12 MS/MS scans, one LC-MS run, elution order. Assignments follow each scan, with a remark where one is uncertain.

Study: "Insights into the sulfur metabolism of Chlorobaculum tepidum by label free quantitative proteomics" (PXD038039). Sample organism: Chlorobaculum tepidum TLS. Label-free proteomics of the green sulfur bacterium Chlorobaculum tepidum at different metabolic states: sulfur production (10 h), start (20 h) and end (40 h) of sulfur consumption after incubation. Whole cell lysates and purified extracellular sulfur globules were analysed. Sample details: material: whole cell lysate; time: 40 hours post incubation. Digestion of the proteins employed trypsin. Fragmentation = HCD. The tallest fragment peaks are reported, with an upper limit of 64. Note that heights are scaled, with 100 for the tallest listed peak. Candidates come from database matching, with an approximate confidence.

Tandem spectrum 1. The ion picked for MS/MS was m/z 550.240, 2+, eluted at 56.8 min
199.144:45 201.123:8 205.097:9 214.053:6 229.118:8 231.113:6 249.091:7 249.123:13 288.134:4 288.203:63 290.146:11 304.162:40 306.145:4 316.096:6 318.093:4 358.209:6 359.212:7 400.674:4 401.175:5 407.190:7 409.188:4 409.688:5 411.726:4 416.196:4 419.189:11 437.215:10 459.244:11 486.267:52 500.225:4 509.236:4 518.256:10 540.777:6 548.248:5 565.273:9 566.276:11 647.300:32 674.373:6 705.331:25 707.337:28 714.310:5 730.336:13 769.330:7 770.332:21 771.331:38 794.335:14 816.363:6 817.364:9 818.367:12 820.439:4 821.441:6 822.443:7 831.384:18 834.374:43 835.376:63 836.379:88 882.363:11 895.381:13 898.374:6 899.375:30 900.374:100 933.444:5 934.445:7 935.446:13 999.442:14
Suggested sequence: GFTM[+15.9949]EVDER [90%]
Explained intensity: 16%
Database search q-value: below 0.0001
Assigned peaks: 304.162 [y2], 647.300 [y5], 831.384 [y7-CH4SO], 794.335 [y6], 730.336 [y6-CH4SO], 895.381 [y7], 419.189 [y3], 518.256 [y4], 205.097 [b2], 401.175 [y3-H2O], 306.145 [b3], 288.134 [b3-H2O]
Likely also present: VVEGM[+15.9949]QFDR [z=2] - 199.144 [b2], 290.146 [y2], 437.215 [y3], 565.273 [y4], 769.330 [y6], 898.374 [y7]

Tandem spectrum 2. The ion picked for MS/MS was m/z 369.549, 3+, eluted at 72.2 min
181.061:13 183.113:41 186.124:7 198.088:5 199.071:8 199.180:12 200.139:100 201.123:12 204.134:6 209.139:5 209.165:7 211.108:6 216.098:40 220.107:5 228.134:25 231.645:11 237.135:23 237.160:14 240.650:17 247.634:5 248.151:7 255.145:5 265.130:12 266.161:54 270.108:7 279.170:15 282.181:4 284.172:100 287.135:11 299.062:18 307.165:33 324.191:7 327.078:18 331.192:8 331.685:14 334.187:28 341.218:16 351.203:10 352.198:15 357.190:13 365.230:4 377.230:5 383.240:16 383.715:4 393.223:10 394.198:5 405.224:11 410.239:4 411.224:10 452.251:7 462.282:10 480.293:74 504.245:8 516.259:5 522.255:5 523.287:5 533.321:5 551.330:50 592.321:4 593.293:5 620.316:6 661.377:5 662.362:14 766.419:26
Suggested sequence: NLLSQAPVHK [99%]
Explained intensity: 69%
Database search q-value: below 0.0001
Assigned peaks: 284.172 [y2], 200.139 [a2], 480.293 [y4], 266.161 [y2-H2O], 551.330 [y5], 183.113 [internal-LS-H2O], 216.098 [internal-SQ], 334.187 [internal-PVH], 766.419 [y7], 228.134 [b2], 237.135 [internal-VH], 240.650 [y4++], 341.218 [b3], 383.240 [y3], 331.685 [y6-NH3++], 662.362 [y6-NH3], 201.123 [internal-LS], 287.135 [internal-SQA], 405.224 [internal-APVH], 411.224 [b4-NH3], 462.282 [y4-H2O], 324.191 [b3-NH3], 211.108 [b2-NH3], 209.139 [internal-VH-CO], 198.088 [internal-SQ-H2O], 365.230 [y3-H2O], 383.715 [y7++], 410.239 [b4-H2O]

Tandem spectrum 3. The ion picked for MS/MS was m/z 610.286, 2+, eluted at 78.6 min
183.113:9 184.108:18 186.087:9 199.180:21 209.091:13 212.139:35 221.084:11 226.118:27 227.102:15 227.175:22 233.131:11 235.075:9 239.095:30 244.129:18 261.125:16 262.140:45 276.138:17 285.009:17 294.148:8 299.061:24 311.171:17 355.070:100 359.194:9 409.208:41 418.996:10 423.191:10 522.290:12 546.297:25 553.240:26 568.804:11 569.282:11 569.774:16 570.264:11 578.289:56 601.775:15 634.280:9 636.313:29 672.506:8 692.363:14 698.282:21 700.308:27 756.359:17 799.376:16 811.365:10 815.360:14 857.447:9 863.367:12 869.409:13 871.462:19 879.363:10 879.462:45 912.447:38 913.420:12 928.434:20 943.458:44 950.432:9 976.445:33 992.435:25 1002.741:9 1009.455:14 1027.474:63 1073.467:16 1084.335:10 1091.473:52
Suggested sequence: KDGYSM[+15.9949]IFDK [99%]
Explained intensity: 37%
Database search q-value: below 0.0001
Assigned peaks: 1027.474 [y9-CH4SO], 578.289 [parent-CH4SO++], 1091.473 [y9], 262.140 [y2], 409.208 [y3], 912.447 [y8-CH4SO], 976.445 [y8], 226.118 [b2-H2O], 698.282 [b6], 244.129 [b2], 756.359 [y6], 1073.467 [b9], 601.775 [parent-NH3++], 227.102 [b2-NH3], 692.363 [y6-CH4SO], 522.290 [y4], 811.365 [b7], 634.280 [b6-CH4SO]

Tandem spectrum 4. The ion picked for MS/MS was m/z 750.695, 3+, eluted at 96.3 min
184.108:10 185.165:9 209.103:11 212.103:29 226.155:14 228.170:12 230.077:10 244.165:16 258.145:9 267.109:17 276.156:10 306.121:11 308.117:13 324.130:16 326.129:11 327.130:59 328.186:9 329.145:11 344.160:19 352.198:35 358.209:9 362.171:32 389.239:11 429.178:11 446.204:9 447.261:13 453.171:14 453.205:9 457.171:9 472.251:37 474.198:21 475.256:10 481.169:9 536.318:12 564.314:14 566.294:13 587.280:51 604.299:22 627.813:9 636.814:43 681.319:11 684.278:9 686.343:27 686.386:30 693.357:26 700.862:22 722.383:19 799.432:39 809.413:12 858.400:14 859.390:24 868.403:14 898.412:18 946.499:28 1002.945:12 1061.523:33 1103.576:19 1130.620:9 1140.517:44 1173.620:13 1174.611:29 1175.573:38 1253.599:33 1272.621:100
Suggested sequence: TLHVGEGGM[+15.9949]VITDDKDIYDR [90%]
Explained intensity: 13%
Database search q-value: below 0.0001
Assigned peaks: 1140.517 [y9], 352.198 [b3], 1253.599 [y10], 898.412 [b9], 566.294 [y4], 809.413 [y6], 681.319 [y5], 453.205 [y3]

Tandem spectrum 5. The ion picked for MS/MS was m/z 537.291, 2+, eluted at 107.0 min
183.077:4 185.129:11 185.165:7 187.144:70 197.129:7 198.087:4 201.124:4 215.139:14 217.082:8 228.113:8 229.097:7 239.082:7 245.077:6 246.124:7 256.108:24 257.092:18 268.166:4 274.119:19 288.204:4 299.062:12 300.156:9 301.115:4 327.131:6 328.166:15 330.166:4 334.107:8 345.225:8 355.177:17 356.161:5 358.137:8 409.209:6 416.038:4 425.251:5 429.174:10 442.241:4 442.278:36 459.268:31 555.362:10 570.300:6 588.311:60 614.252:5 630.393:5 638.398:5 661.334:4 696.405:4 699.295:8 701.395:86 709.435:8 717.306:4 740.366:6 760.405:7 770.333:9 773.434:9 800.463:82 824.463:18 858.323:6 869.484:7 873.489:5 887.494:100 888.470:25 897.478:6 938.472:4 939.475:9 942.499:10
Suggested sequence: WSVIENGLR [99%]
Explained intensity: 49%
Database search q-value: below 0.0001
Assigned peaks: 887.494 [y8], 701.395 [y6], 800.463 [y7], 588.311 [y5], 459.268 [y4], 256.108 [b2-H2O], 274.119 [b2], 355.177 [b3-H2O], 345.225 [y3], 869.484 [y8-H2O], 246.124 [a2], 570.300 [y5-H2O], 442.241 [y4-NH3], 288.204 [y2], 301.115 [internal-ENG]
Likely also present: AIDAM[+15.9949]IPIGR [z=2] - 185.129 [b2], 300.156 [b3], 442.278 [y4], 555.362 [y5], 773.434 [y7]

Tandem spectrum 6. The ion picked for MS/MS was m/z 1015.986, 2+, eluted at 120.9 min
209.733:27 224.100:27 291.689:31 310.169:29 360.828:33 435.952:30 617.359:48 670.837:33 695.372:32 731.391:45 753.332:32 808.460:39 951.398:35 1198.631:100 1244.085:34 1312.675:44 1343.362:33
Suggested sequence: MNGSDTLNPELQLNIDEK [60%]
Assigned peaks: 1198.631 [y10], 731.391 [y6], 1312.675 [y11], 695.372 [internal-PELQLN]

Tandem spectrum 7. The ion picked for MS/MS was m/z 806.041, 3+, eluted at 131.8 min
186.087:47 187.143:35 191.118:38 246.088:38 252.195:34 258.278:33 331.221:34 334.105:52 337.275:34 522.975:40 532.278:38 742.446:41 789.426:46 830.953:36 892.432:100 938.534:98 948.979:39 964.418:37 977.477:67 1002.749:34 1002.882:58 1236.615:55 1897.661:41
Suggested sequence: M[+15.9949]GEEGLTEVSNPSEFFISDRR [90%]
Explained intensity: 32%
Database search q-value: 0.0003
Assigned peaks: 892.432 [y15++], 977.477 [y17++], 1236.615 [y10-NH3], 334.105 [b3], 948.979 [y16++], 331.221 [y2]

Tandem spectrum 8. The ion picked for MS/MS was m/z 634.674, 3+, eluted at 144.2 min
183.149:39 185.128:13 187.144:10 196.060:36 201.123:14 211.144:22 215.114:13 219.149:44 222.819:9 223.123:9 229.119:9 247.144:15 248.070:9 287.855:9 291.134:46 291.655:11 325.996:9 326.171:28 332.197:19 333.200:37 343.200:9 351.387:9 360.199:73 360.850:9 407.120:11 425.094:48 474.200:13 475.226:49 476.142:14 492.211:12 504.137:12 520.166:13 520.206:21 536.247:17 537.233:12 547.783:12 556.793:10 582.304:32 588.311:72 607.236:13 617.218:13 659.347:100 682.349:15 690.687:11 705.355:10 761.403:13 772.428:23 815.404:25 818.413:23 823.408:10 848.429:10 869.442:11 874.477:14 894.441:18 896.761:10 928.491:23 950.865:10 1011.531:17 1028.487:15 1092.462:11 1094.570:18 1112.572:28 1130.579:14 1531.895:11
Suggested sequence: FVSSSHGLLTTLALDGAGR [90%]
Explained intensity: 38%
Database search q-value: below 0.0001
Assigned peaks: 659.347 [y7], 360.199 [y4], 588.311 [y6], 475.226 [y5], 219.149 [a2], 1112.572 [b11-H2O], 815.404 [b8], 772.428 [y8], 928.491 [b9], 1011.531 [b10-H2O], 247.144 [b2], 1130.579 [b11], 215.114 [y2-NH3], 556.793 [b11-H2O++]

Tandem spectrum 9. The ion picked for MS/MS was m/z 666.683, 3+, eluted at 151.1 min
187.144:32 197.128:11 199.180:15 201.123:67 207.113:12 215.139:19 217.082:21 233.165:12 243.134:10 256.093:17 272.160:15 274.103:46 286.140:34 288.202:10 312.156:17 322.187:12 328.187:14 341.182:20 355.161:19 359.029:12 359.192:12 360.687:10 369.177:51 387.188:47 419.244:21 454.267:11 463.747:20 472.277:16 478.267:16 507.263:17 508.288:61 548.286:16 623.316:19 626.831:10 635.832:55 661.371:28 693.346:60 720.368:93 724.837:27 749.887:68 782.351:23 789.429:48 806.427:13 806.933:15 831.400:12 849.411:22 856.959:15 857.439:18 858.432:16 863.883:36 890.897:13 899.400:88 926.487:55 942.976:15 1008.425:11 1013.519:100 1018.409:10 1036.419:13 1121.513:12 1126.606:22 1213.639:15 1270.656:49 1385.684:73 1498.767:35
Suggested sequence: IGDTIIDGSISHQLEMLR [99%]
Explained intensity: 63%
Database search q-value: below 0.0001
Assigned peaks: 1013.519 [y8], 1385.684 [y12], 749.887 [y13++], 201.123 [internal-SI], 693.346 [y12++], 926.487 [y7], 635.832 [y11++], 369.177 [b4-H2O], 1270.656 [y11], 789.429 [y6], 387.188 [b4], 274.103 [internal-GDT], 1498.767 [y13], 286.140 [b3], 187.144 [internal-TI-CO], 661.371 [y5], 1126.606 [y9], 217.082 [internal-DT], 419.244 [y3], 463.747 [y7++], 215.139 [internal-TI], 507.263 [y8++], 256.093 [internal-GDT-H2O], 548.286 [y4], 856.959 [y15++], 942.976 [y17++], 1213.639 [y10], 806.933 [y14++ iso1], 806.427 [y14++], 359.192 [a4], 322.187 [y5-H2O++], 197.128 [internal-TI-H2O], 243.134 [internal-LE], 288.202 [y2], 626.831 [y11-H2O++]

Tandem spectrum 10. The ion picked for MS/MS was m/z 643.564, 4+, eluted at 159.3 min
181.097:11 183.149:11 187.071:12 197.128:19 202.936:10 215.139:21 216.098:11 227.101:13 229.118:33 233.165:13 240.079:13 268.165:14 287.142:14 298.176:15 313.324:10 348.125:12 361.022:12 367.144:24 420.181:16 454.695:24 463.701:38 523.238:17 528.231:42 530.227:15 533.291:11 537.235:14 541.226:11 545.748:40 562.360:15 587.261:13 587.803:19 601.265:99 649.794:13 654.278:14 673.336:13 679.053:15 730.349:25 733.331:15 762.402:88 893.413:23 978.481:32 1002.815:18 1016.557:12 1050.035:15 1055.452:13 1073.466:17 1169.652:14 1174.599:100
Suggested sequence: TMHHFGQSFQPVPVTDPFEELK [90%]
Explained intensity: 54%
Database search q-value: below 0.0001
Assigned peaks: 1174.599 [y10], 601.265 [b10++], 762.402 [y6], 528.231 [b9-H2O++], 463.701 [b8++], 978.481 [y8], 454.695 [b8-H2O++], 197.128 [internal-PV], 587.803 [y10++], 1073.466 [b9], 420.181 [b7++], 298.176 [internal-PVT], 654.278 [b5], 537.235 [b9++], 649.794 [b11++], 1055.452 [b9-H2O], 216.098 [internal-QS]

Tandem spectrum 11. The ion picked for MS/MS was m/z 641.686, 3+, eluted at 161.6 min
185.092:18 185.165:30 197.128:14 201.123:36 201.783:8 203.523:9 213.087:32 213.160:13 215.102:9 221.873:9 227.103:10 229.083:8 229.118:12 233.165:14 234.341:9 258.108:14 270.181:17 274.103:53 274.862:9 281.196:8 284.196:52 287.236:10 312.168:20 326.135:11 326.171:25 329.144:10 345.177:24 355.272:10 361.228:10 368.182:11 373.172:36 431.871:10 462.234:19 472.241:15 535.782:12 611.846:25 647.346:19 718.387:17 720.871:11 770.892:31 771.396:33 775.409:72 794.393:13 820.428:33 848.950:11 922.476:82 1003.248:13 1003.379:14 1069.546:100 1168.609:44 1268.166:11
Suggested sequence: LGIVTGDVVFFGAGKWEK [99%]
Explained intensity: 61%
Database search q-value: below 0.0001
Assigned peaks: 1069.546 [y9], 922.476 [y8], 775.409 [y7], 274.103 [internal-TGD], 284.196 [b3], 1168.609 [y10], 201.123 [internal-VT], 373.172 [internal-VTGD], 771.396 [y14++ iso1], 820.428 [y15++], 770.892 [y14++], 185.165 [internal-IV-CO], 462.234 [y3], 647.346 [y5], 270.181 [internal-GIV], 718.387 [y6], 213.160 [internal-IV], 215.102 [internal-DV]

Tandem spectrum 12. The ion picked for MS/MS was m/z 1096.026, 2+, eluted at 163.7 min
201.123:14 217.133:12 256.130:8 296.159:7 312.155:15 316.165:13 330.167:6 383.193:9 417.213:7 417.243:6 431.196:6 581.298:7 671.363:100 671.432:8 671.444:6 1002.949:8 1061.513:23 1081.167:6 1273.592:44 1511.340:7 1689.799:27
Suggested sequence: DLTATPFATPDGFADPAAAWR [90%]
Explained intensity: 78%
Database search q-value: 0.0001
Assigned peaks: 671.363 [y6], 1273.592 [y12], 1689.799 [y16], 1061.513 [y10], 312.155 [b3-H2O], 201.123 [a2], 316.165 [internal-PFA], 383.193 [b4-H2O], 417.213 [internal-ATPF], 581.298 [b6-H2O], 330.167 [b3]